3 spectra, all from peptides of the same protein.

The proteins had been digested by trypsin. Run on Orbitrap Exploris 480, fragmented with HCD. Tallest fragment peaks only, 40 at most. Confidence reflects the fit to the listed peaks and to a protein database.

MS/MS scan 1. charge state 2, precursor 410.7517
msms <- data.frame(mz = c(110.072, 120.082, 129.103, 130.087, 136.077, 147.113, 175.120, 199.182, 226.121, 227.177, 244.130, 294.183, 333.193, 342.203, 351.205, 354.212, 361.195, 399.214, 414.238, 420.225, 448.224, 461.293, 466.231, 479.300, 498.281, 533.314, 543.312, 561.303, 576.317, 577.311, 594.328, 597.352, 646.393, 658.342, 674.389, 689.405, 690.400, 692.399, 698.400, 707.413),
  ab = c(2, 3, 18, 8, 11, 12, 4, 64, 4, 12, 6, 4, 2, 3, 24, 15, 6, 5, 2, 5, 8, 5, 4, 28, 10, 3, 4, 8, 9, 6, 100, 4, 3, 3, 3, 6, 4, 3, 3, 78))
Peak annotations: y1 at 147.11; y2 at 294.18; y3 at 351.21; y4 at 479.30; y5 at 594.33; y6 at 707.41; y6^2 at 354.21; b2 at 227.18; b3 at 342.20; b6 at 674.39; y1-H2O at 129.10; y1-NH3 at 130.09; y3-H2O at 333.19; y4-H2O at 461.29; y5-H2O at 576.32; y6-H2O at 689.41; a2 at 199.18; a6 at 646.39; int. DK at 244.13; int. LDKG at 414.24; int. DKGF at 448.22; immonium F at 120.08
Top candidate: LLDKGFK
Posterior probability: 0.99
Alternative assignments: none close
Probably co-isolated: QAAYTTVVSHR (3+), giving y1 at 175.12; y3 at 399.21; y4 at 498.28; y5 at 597.35; y6 at 698.40

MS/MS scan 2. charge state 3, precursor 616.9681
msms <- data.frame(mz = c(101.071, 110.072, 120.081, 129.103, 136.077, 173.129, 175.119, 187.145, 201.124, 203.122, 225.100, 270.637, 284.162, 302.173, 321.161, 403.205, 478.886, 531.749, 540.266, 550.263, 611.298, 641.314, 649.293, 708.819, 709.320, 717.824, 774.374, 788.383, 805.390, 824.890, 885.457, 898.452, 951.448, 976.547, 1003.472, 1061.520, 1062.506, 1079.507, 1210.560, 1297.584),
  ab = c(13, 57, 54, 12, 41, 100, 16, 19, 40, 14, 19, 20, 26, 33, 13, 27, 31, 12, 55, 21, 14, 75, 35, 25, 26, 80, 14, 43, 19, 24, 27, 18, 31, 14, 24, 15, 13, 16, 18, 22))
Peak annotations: y1 at 175.12; y3 at 403.21; y4 at 540.27; y4^2 at 270.64; y5 at 641.31; y5^2 at 321.16; y6 at 788.38; y7 at 951.45; y8 at 1079.51; y10 at 1297.58; y10^2 at 649.29; y11^2 at 717.82; y12^2 at 774.37; y13^2 at 824.89; y13^3 at 550.26; b2 at 201.12; b3 at 302.17; b8 at 898.45; b9 at 1061.52; y8-NH3^2 at 531.75; y11-H2O^2 at 708.82; b3-H2O at 284.16; a2 at 173.13; precursor-NH3^3 at 611.30; int. HS at 225.10; immonium Q at 101.07; immonium H at 110.07; immonium F at 120.08; immonium Y at 136.08; y11-H2O^2 isotope at 709.32
Top candidate: SLTIHSMQYFTHNNR
Posterior probability: 0.99
Alternative assignments: none close

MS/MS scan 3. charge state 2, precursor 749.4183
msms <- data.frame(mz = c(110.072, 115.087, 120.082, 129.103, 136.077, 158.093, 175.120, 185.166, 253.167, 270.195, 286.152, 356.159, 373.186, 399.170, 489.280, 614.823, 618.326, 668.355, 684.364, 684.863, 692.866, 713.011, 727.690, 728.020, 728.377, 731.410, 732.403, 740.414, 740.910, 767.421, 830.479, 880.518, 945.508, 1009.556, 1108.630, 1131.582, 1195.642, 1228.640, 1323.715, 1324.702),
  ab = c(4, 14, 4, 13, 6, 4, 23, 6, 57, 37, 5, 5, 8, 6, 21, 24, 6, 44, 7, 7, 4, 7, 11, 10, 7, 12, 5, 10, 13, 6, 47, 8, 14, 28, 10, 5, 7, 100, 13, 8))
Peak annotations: y1 at 175.12; y4 at 489.28; y5 at 618.33; y6 at 731.41; y7 at 830.48; y8 at 945.51; y9 at 1131.58; y10 at 1228.64; y10^2 at 614.82; b2 at 270.20; b5 at 668.36; b6 at 767.42; b7 at 880.52; b8 at 1009.56; b9 at 1108.63; b11 at 1323.72; y1-NH3 at 158.09; y2-NH3 at 286.15; y3-NH3 at 373.19; y11-NH3^2 at 684.36; b2-NH3 at 253.17; precursor-H2O^2 at 740.41; precursor-NH3^2 at 740.91; int. PWD at 399.17; y11-NH3^2 isotope at 684.86
Top candidate: LRPWDVIEVSQR
Posterior probability: 0.99
Alternative assignments: none close

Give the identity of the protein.
D-alanyl-D-alanine carboxypeptidase (C3Y92_19165, A0A4P6HQ45, Solidesulfovibrio carbinolicus).

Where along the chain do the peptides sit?
LRPWDVIEVSQR (165-176), SLTIHSMQYFTHNNR (276-290), LLDKGFK (351-357).

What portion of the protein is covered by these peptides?
Sequence coverage: 34/386 residues, 9%.